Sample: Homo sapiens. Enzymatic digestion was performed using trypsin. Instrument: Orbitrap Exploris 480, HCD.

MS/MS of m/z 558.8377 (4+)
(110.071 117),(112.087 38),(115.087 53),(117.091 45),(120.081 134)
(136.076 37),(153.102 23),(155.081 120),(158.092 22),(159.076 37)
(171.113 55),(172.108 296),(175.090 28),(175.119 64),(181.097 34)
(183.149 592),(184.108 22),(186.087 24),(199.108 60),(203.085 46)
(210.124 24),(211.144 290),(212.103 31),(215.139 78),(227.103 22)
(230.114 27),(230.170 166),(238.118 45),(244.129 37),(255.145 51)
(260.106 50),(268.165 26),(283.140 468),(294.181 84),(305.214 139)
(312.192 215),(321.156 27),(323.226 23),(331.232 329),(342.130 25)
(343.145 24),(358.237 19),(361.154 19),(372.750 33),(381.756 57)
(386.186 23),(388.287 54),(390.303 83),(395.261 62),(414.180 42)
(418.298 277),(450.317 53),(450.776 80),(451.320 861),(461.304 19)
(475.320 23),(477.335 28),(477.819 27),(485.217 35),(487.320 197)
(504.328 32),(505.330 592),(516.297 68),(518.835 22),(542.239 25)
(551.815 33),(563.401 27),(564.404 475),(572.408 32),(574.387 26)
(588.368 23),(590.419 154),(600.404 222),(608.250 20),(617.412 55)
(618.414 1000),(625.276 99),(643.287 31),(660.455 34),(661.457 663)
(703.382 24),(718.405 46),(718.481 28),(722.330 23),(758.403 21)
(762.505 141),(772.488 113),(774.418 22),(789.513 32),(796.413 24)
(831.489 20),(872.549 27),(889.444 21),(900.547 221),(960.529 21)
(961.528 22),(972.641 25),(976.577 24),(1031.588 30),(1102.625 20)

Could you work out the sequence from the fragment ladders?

Precursor m/z 558.8377 at 4+ works out to 2231.322 Da neutral mass.

From the C-terminus, the y series, with water plus one proton (19.018) as its origin:
y1 451.320: +432.302 = K(+304.21)
y2 564.404: +113.084 = L/I
y3 661.457: +97.053 = P
y4 762.505: +101.048 = T
y6 972.641: +210.136 = tentatively L/I + P, order unknown
MH+ minus the last y ion: 1259.69 = residues left unassigned

b series read N-terminus first; origin at a proton (1.007):
b1 418.298: +417.291 = L/I with the terminal +304.21
b2 505.330: +87.032 = S
b3 618.414: +113.084 = L/I
b5 772.488: +154.074 = tentatively G + P, order unknown
b6 900.547: +128.059 = Q
b7 1031.588: +131.041 = M
b8 1102.625: +71.037 = A

Given the precursor mass, the b ion at 1102.625 and the y ion at 972.641 break bonds that are 158.07 apart: tentatively A + S, or G + T, order unknown

Reading, N- to C-terminus: (+304.21)-LSL[gap 154.074]QMA[gap 158.07][gap 210.136]TPLK(+304.21) (unresolved stretches are given as masses). I and L are not distinguished.

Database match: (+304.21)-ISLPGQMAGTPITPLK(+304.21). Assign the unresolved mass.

PG weighs 154.074, for the gap of 154.074.
GT weighs 158.069, for the gap of 158.07.
PI weighs 210.137, for the gap of 210.136.
Peptide mass: 2231.321 Da (calculated).

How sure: 99%
Fragment assignments:
155.081: internal-PG
158.092: internal-GQ-CO
159.076: internal-GT
171.113: internal-TP-CO
175.090: internal-MA-CO
181.097: internal-TP-H2O
183.149: internal-LP-CO
186.087: internal-GQ
199.108: internal-TP
203.085: internal-MA
211.144: internal-LP
212.103: internal-AGT-H2O
215.139: internal-IT
230.114: internal-AGT
260.106: internal-QM
268.165: internal-LPG
283.140: internal-PGQ
294.181: internal-TPI-H2O
305.214: whole tag
312.192: internal-TPI
331.232: y3^2+
361.154: internal-MAGT
372.750: y4-H2O^2+
381.756: y4^2+
390.303: a1
414.180: internal-PGQM
418.298: b1
451.320: y1
477.335: a2
477.819: y6-H2O^2+
485.217: internal-PGQMA
487.320: b2-H2O
505.330: b2
542.239: internal-PGQMAG
564.404: y2
590.419: a3
600.404: b3-H2O
618.414: b3
661.457: y3
762.505: y4
772.488: b5
872.549: a6
900.547: b6
972.641: y6
1031.588: b7
1102.625: b8